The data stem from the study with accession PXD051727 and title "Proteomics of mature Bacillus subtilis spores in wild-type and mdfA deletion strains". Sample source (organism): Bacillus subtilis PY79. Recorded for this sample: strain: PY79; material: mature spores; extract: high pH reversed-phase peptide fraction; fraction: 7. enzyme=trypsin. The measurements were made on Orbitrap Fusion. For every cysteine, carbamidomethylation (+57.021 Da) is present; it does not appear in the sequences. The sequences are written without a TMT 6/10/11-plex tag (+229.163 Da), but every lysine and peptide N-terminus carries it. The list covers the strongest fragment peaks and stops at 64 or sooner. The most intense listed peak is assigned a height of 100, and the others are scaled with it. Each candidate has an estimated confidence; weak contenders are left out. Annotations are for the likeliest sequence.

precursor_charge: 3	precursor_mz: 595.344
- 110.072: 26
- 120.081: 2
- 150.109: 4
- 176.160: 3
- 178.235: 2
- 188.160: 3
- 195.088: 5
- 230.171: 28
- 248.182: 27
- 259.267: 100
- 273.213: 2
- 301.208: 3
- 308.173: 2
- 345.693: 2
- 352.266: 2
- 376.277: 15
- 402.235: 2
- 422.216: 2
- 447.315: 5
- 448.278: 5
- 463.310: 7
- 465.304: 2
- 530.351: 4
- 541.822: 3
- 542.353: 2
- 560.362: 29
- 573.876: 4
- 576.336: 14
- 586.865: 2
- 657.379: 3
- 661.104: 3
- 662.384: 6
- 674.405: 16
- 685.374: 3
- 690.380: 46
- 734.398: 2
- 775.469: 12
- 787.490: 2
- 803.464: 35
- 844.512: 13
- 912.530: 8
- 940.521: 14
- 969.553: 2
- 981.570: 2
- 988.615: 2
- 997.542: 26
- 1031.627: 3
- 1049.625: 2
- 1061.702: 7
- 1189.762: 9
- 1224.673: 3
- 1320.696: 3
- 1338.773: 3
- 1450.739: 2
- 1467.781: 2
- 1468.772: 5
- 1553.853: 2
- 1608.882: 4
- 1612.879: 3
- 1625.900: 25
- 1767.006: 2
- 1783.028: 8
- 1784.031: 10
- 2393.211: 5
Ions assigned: 376.277 (y_1 +K), 463.310 (y_2 +S), 560.362 (y_3 +P), 674.405 (y_4 +N), 787.490 (y_5 +I), 844.512 (y_6 +G), 981.570 (y_7 +H), 301.208 (b_1 +A), 448.278 (b_2 +F), 576.336 (b_3 +Q), 690.380 (b_4 +N), 803.464 (b_5 +L), 940.521 (b_6 +H), 997.542 (b_7 +G), 1224.673 (b_9 +IN), 542.353 (y_3-18), 657.379 (y_4-17), 273.213 (a_1), 662.384 (a_4), 775.469 (a_5), 912.530 (a_6), 969.553 (a_7), 1784.031 (precursor), 195.088 (internal HG), 308.173 (internal LHG), 422.216 (internal NLHG), 110.072 (imm. H), 120.081 (imm. F), 230.171 (intact tag)
Ranked matches:
- AFQNLHGINPSK: near certain, 99%
Calculated monoisotopic mass: 1783.0146 Da
Intensity explained: 57%
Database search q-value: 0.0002
Source protein: Uncharacterized HTH-type transcriptional regulator YdeE (ydeE, P96662)
Residues: 91-102
Observed mass: 1783.010 Da